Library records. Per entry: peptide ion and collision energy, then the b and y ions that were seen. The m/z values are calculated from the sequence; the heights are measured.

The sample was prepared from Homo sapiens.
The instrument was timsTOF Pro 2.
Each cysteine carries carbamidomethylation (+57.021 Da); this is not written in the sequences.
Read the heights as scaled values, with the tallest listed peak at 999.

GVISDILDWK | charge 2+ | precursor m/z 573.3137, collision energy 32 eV
- 876.4462;999 y7
- 357.2133;508 b4
- 472.2402;491 b5
- 448.2191;445 y3
- 789.4141;342 y6
- 989.5302;325 y8
- 674.3872;308 y5
- 698.4083;245 b7
- 585.3243;234 b6
- 333.1921;120 y2
- 561.3031;63 y4

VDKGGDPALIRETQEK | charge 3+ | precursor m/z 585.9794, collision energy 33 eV
- 707.3702;999 y13^2
- 771.4177;732 y14^2
- 572.2675;598 b6
- 740.3574;584 b8
- 740.8914;563 b14^2
- 1413.7333;500 y13
- 678.8595;478 y12^2
- 400.2191;457 b4
- 634.3043;394 y5
- 1122.6266;380 b11
- 592.8353;373 y10^2
- 828.9312;338 y15^2
- 903.4894;310 y7
- 1184.6633;274 y10
- 505.2617;246 y4
- 1016.5735;232 y8

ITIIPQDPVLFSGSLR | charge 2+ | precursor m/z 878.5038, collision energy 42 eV
- 441.3072;999 b4
- 1315.7004;638 y12
- 878.5094;599 y8
- 781.4454;594 b7
- 878.4982;500 b8
- 1218.6477;461 y11
- 975.5622;383 y9
- 519.2885;372 y5
- 666.3569;311 y6
- 977.5666;250 b9
- 1090.6506;155 b10
- 779.4410;144 y7
- 328.2231;133 b3
- 1090.5891;128 y10
- 1428.7845;55 y13

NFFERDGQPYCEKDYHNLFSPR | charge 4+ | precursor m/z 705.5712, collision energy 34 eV
- 733.3992;999 y6
- 864.8936;840 y13^2
- 783.3619;797 y12^2
- 538.2296;720 b4
- 619.3562;677 y5
- 913.4200;650 y14^2
- 809.3577;617 b6
- 1100.9607;557 b17^2
- 262.1186;524 b2
- 435.7327;524 y7^2
- 1005.9600;497 y16^2
- 506.2722;491 y4
- 574.7778;464 y9^2
- 546.2489;453 b9^2
- 497.7225;426 b8^2
- 994.4377;420 b8
- 433.6932;410 b7^2
- 627.7805;410 b10^2
- 517.2643;393 y8^2
- 893.8781;393 b14^2
- 870.4581;360 y7
- 638.8253;322 y10^2
- 703.3466;322 y11^2
- 977.4492;317 y15^2
- 359.2037;306 y3
- 409.1870;273 b3
- 694.3307;268 b5
- 1043.9392;268 b16^2
- 1254.5538;251 b10
- 866.3792;229 b7
- 1033.5214;224 y8
- 1405.6859;218 y11
- 1148.5483;197 y9
- 707.7959;164 b11^2
- 310.1818;142 y5^2